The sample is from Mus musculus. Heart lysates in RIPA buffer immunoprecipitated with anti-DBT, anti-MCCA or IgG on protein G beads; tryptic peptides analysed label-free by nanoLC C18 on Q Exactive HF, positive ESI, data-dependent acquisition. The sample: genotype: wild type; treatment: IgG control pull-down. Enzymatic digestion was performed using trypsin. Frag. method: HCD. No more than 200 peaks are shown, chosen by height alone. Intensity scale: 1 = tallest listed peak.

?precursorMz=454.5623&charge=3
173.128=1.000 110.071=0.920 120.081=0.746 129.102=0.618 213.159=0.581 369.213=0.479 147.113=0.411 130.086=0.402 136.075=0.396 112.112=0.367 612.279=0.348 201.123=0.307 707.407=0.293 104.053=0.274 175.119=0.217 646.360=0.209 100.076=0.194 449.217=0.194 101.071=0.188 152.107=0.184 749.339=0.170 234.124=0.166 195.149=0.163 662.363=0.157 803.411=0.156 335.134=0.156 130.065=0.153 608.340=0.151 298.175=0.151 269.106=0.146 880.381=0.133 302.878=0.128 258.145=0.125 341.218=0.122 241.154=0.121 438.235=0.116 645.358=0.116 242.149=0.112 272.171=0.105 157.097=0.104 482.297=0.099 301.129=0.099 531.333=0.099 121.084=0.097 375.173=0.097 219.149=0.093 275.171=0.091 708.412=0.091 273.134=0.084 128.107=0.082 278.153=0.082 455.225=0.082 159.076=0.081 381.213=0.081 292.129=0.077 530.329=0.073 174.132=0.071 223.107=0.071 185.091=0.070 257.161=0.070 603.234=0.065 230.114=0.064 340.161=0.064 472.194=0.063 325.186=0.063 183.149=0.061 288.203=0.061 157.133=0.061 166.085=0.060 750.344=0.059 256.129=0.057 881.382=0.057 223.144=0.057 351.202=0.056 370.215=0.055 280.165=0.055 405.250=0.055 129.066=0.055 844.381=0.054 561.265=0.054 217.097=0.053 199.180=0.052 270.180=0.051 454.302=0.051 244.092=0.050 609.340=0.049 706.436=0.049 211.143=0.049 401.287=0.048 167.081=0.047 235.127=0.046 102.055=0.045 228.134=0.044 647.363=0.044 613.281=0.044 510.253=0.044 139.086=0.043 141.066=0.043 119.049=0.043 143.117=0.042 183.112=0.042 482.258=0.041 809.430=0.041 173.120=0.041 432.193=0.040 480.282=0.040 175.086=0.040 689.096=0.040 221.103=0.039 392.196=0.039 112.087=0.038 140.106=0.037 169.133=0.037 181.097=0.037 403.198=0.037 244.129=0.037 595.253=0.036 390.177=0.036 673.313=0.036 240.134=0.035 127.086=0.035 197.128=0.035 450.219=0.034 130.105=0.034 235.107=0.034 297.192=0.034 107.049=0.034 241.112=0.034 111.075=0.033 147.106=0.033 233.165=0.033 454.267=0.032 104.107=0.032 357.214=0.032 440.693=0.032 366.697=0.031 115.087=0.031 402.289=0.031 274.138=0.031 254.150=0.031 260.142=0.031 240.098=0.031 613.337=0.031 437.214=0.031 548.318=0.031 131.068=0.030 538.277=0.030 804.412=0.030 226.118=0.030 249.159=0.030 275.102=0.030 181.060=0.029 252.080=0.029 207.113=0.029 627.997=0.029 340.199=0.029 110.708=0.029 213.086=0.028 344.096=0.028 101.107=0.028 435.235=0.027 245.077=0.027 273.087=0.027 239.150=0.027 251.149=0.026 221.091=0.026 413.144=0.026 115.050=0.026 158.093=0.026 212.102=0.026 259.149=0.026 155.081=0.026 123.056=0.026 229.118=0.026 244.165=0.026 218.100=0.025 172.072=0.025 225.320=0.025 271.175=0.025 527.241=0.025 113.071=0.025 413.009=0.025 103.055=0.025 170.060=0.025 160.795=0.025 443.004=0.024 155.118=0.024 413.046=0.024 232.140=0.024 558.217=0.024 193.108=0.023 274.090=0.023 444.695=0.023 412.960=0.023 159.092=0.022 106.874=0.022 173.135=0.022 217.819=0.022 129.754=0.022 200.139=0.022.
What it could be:
1. (+26)-LTGAIMHYGNMK	85%
Modified residues: an acetaldehyde adduct on the N-terminus | Calculated monoisotopic mass: 1360.6632 Da | Explained intensity: 41% | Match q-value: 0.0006 | From protein: Myosin-6 (Myh6, Q02566) | Protein positions: 353-364 | Residues whose order the peaks leave open: none
Fragment matches:
101.107,imm. K
104.053,imm. M
110.071,imm. H
111.075,imm. H iso1
112.112,a1
129.102,y1-18
130.086,y1-17
136.075,imm. Y
140.106,b1
147.113,y1
212.102,int TGA-18
213.159,a2
223.144,b2-18
230.114,int TGA
241.154,b2
242.149,int GAI
260.142,y2-18
270.180,a3
278.153,y2
280.165,b3-18
298.175,b3
335.134,int YGN
341.218,a4
351.202,b4-18
366.697,b7-18^2
369.213,b4
370.215,b4 iso1
375.173,y6^2
392.196,y3
432.193,y4-17
440.693,y7^2
449.217,y4
450.219,y4 iso1
454.302,a5
472.194,int HYGN
482.297,b5
561.265,y10^2
595.253,y5-17
612.279,y5
613.281,y5 iso1
613.337,b6
749.339,y6
750.344,y6 iso1
880.381,y7
881.382,y7 iso1